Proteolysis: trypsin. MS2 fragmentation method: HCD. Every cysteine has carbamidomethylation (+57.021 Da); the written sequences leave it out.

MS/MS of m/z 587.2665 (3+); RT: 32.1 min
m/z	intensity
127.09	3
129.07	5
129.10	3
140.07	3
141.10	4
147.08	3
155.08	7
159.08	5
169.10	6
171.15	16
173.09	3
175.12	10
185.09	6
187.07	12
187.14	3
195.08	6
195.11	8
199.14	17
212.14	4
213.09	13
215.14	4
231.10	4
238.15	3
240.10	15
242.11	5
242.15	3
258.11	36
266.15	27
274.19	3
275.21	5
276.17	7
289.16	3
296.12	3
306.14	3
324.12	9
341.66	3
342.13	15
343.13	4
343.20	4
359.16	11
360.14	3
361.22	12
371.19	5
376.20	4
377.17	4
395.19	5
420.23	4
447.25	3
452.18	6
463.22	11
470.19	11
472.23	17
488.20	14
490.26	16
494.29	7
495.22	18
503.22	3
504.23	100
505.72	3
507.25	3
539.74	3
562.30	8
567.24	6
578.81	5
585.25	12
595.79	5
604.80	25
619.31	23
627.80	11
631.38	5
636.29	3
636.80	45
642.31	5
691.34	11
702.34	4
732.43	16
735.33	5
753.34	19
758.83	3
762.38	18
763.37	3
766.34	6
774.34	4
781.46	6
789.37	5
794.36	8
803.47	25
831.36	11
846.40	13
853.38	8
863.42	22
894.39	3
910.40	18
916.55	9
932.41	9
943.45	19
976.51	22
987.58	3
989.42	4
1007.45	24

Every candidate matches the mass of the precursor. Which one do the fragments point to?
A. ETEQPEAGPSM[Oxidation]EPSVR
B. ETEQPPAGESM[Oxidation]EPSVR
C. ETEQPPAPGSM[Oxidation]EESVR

Answer: C, ETEQPPAPGSM[Oxidation]EESVR. Count of matched b and y ions: 8 for A, 12 for B and 17 for C.

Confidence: almost certain, 99%
Ion assignments: [(504.23, "y9++"), (636.80, "y12++"), (266.15, "PPA internal"), (604.80, "y12-CH4SO++"), (1007.45, "y9"), (619.31, "y5"), (753.34, "b7"), (943.45, "y9-CH4SO"), (495.22, "y9-H2O++"), (910.40, "y8"), (472.23, "y9-CH4SO++"), (490.26, "y4"), (342.13, "b3-H2O"), (488.20, "b4"), (846.40, "y8-CH4SO"), (213.09, "b2-H2O"), (361.22, "y3"), (585.25, "b5"), (359.16, "TEQ internal"), (470.19, "b4-H2O"), (627.80, "y12-H2O++"), (175.12, "y1"), (853.38, "y7"), (567.24, "b5-H2O"), (766.34, "y6"), (789.37, "y7-CH4SO"), (242.11, "PGS internal"), (735.33, "b7-H2O"), (420.23, "PPAPG internal"), (231.10, "b2"), (274.19, "y2"), (539.74, "y10++"), (360.14, "b3")]